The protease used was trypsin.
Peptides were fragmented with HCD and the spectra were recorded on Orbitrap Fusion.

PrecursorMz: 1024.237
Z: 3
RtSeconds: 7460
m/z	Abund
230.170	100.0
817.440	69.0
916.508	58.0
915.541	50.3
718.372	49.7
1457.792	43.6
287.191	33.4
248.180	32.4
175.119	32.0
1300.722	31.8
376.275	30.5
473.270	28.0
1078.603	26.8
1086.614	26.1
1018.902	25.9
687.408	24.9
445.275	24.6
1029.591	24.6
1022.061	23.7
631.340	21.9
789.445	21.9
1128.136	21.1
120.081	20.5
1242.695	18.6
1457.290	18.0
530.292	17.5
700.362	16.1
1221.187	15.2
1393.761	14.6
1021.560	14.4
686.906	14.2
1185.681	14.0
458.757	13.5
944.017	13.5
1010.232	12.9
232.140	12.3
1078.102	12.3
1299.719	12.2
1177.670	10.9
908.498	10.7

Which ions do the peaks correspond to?
y1 +R (175.119) | y2 +G (232.140) | y8 (915.541) | y12 2+ (686.906) | y20 2+ (1021.560) | y21 2+ +I (1078.102) | y26 2+ (1299.719) | b1 +(+229.16)-G (287.191) | b2 +W (473.270) | b3 +G (530.292) | b4 +T (631.340) | b5 +S (718.372) | b6 +V (817.440) | b7 +V (916.508) | b8 +I (1029.591) | b9 +G (1086.614) | b10 +V (1185.681) | y11-NH3 (1242.695) | b5-H2O (700.362) | a2 (445.275) | a6 (789.445) | imm F (120.081) | tag ion (230.170) | y20 2+ isotope (1022.061) | y21 2+ isotope (1078.603)

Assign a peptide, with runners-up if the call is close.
{"(+229.16)-GWGTSVVIGVAGAGQEISTRPFQLVVGR": "firm"}